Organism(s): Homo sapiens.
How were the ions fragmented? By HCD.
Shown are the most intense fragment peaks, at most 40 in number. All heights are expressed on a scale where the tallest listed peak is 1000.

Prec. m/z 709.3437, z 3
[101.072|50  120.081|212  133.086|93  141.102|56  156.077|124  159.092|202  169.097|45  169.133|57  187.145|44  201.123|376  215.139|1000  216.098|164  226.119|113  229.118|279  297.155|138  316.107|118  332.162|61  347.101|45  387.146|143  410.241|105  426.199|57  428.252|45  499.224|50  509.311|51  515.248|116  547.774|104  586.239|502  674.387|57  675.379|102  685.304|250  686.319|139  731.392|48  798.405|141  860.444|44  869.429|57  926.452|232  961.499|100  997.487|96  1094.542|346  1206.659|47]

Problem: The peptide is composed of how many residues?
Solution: Residues: 20.

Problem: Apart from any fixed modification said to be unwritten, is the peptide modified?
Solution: Yes, as follows: carbamidomethylation on C19.

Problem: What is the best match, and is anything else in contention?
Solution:
#1 DLSQAPFSWPAGALVAQAC[+57.0215]H, very high

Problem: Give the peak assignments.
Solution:
| m/z | ion |
|---|---|
| 101.072 | immonium Q |
| 120.081 | immonium F |
| 141.102 | internal AP-CO |
| 156.077 | y1 |
| 159.092 | immonium W |
| 169.097 | internal AP |
| 201.123 | a2 |
| 216.098 | internal SQ |
| 226.119 | internal PAG |
| 229.118 | b2 |
| 297.155 | internal QAP |
| 316.107 | y2 |
| 332.162 | internal PFS |
| 387.146 | y3 |
| 410.241 | internal PAGAL |
| 426.199 | b4-H2O |
| 509.311 | internal PAGALV |
| 515.248 | b5 |
| 547.774 | y11^2 |
| 586.239 | y5 |
| 685.304 | y6 |
| 869.429 | y8 |
| 926.452 | y9 |
| 997.487 | y10 |
| 1094.542 | y11 |

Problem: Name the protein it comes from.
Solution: Putative peptidyl-tRNA hydrolase PTRHD1 (PTRHD1, Q6GMV3), residues 34 to 53.

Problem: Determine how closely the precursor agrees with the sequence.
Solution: Compared with the calculated m/z (709.3423), the error amounts to +2.0 ppm.